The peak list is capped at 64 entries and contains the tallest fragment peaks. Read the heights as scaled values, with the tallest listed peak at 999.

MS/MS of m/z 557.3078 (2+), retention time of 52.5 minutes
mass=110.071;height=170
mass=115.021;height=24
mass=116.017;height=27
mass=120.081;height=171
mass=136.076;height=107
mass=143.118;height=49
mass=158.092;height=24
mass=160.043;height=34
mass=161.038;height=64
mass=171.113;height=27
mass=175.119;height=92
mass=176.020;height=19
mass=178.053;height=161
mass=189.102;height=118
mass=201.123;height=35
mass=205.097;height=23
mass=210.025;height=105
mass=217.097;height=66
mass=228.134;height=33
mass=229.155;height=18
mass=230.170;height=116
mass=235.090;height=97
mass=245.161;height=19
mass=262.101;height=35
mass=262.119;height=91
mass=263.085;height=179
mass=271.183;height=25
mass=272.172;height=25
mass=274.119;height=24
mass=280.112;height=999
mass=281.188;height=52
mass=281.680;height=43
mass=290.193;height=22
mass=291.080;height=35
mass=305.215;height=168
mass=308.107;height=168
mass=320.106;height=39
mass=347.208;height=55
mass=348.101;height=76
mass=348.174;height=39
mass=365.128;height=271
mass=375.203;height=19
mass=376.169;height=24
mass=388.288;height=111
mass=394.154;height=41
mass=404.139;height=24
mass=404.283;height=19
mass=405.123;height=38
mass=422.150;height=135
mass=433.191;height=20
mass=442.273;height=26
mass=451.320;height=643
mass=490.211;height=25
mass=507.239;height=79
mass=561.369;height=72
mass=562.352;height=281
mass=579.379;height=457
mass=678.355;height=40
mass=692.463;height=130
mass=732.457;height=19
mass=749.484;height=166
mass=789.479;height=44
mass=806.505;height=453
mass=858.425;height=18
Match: C[Carbamidomethyl]FGGLQK[TMTpro], probability 0.99
Theoretical neutral mass: 1112.5973 Da; Protein's organism: Mus musculus; Residues whose order the peaks leave open: C1-F2
Interpreted peaks: immonium F 120.081 | int GL-28 143.118 | int GL 171.113 | int FG 205.097 | int GGL 228.134 | int FGG 262.119 | a2 280.112 | tag ion 305.215 | b2 308.107 | b3 365.128 | int FGGL 375.203 | a4 394.154 | b4-18 404.139 | b4 422.150 | y1 451.320 | y2-18 561.369 | y2-17 562.352 | y2 579.379 | y3 692.463 | y4-17 732.457 | y4 749.484 | y5-17 789.479 | y5 806.505

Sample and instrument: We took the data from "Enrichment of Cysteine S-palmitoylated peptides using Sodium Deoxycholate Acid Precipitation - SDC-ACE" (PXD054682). Species listed for the study: Acyrthosiphon pisum and Mus musculus. Recorded for this sample: material: tissue membrane protein fraction (pooled TMT mix of six tissues); tmt channels: kidney, heart, brain, liver, brown adipose tissue, white adipose tissue (2 replicates each), tissue mixture; extract: SDC-ACE enriched de-palmitoylated peptides; method: TMTpro labelling, high pH RP fractionation, Orbitrap Exploris 480, HCD; fraction: high pH fraction 05. The proteins were cleaved with trypsin. The spectra were recorded with HCD fragmentation.